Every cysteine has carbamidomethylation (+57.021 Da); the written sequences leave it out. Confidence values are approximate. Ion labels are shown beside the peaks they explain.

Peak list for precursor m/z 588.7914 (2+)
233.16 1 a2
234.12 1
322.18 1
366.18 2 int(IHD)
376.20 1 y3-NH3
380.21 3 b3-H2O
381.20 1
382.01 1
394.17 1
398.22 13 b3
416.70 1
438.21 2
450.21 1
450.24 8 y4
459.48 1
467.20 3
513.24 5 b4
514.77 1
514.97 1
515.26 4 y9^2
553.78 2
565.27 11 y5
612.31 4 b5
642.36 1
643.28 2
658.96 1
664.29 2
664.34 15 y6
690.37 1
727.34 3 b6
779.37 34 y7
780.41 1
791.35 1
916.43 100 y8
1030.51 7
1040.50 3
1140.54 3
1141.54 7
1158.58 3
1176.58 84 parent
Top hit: FIHDVDGFAR
Assignment confidence: high
PTMs: none | Chemical formula: C54H77N15O15 | Calculated monoisotopic mass: 1175.5724 Da | Backbone bonds with an ion: 6 of 9 | Protein: N-formimino-L-glutamate deiminase (CCNA_01012, A0A0H3C6Y1) | Location: 184-193 | Precursor neutral mass: 1175.568 Da | Residues whose order the peaks leave open: G7-R10

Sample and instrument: Sample source (organism): Caulobacter vibrioides NA1000. Conditions of this sample: strain: NA1000; medium: PYE. The protease here was trypsin. What were the spectra measured on? timsTOF Pro.